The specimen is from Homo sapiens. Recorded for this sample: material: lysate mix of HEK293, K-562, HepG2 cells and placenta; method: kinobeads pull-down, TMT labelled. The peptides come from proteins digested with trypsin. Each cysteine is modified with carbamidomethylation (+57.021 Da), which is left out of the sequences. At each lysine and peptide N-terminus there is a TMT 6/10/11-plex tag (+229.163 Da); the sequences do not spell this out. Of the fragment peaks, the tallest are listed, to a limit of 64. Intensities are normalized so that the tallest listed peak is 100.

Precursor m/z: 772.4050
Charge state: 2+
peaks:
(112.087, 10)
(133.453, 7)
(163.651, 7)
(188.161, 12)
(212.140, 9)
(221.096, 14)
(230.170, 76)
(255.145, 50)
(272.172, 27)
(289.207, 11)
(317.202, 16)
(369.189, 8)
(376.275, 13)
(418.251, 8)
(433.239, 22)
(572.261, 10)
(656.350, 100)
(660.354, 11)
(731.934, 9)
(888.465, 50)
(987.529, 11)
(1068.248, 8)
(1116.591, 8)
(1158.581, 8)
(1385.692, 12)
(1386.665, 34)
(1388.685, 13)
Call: STNQLDVGNNPR 99%
Calculated monoisotopic mass: 1542.7953 Da
Explained intensity: 69%
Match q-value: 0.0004
Protein's organism: Homo sapiens
Measured neutral mass: 1542.795 Da
Cleavage: one end was not made by the enzyme
Ion assignments:
112.087 → immonium R-17
230.170 → intact tag
255.145 → y2-17
272.172 → y2
289.207 → a1
317.202 → b1
369.189 → y3-17
418.251 → b2
656.350 → y6
660.354 → b4
888.465 → b6
987.529 → b7
1158.581 → b9